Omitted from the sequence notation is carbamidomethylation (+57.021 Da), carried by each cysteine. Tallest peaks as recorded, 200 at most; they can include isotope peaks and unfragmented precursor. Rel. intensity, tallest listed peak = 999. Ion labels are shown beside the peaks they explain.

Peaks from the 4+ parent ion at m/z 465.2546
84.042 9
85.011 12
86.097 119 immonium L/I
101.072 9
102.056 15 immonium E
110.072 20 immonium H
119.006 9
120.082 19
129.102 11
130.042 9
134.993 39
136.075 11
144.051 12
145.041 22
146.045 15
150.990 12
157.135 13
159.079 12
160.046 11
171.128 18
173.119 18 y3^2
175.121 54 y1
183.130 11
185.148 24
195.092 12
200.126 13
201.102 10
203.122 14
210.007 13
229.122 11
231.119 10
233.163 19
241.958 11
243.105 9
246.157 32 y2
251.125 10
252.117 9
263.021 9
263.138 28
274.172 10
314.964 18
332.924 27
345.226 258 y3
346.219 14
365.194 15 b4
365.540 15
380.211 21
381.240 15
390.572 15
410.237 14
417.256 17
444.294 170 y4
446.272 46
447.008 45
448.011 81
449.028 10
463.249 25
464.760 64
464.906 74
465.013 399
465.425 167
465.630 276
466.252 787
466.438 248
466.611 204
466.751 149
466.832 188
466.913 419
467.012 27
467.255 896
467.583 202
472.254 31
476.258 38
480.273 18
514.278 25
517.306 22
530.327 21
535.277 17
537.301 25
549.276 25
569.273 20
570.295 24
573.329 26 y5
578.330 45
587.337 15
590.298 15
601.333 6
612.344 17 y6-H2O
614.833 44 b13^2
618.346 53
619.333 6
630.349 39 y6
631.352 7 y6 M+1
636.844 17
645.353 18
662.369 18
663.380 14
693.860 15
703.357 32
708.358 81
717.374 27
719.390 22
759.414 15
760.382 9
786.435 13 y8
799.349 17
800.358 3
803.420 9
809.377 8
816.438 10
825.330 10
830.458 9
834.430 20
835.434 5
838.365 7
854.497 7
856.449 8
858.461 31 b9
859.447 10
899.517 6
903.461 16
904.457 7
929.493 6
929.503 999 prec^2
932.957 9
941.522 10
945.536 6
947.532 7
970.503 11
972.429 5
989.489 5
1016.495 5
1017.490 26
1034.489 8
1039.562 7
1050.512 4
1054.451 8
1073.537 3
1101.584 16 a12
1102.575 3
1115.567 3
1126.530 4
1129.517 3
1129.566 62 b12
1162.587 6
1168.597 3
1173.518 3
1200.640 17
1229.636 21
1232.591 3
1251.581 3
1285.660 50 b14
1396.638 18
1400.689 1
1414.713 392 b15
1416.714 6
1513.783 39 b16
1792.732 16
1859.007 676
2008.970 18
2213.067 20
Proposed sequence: LGGHLVSGHVDGVGEVVAR
Estimated confidence: 0.99
Other possibilities: none close
Molecular formula: C80H132N26O25
Monoisotopic mass: 1856.9857 Da
Precursor mass error: +1.9 ppm
Explained intensity: 27%
Bonds covered: 10 of 18
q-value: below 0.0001
Precursor neutral mass: 1856.989 Da
Stretches of unproven order: L1-H4, L5-H9, V10-D11

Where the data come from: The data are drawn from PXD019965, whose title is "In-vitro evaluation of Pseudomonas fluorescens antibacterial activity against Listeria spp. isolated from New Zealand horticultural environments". The sample comes from Pseudomonas fluorescens. Experimental condition: material: cells; medium: BHI broth; time: 24 h growth; extract: whole-cell lysate, tryptic digest. Digestion of the proteins employed trypsin. Which instrument? TripleTOF 6600.